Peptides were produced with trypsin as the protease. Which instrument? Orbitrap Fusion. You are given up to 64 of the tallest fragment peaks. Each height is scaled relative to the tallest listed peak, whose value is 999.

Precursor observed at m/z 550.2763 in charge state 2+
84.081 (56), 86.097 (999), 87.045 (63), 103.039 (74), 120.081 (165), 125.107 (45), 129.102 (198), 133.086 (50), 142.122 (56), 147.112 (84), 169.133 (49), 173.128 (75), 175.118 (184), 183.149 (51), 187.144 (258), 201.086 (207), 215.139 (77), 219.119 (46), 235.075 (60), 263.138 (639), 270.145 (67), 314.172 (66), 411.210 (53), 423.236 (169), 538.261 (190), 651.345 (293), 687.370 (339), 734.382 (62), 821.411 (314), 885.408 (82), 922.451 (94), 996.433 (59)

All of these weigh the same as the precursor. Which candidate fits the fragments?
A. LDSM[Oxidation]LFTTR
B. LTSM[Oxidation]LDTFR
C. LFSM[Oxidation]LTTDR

Final answer: B, LTSM[Oxidation]LDTFR. Series b and y, matched ions: 1 for A, 6 for B and 1 for C.

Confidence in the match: 0.99
Interpreted peaks:
86.097  Imm-L/I
821.411  y(7)-CH4SO
651.345  y(5)
187.144  a(2)
538.261  y(4)
175.118  y(1)
423.236  y(3)
120.081  Imm-F
885.408  y(7)
215.139  b(2)
734.382  y(6)-CH4SO
235.075  int. SM[Oxidation]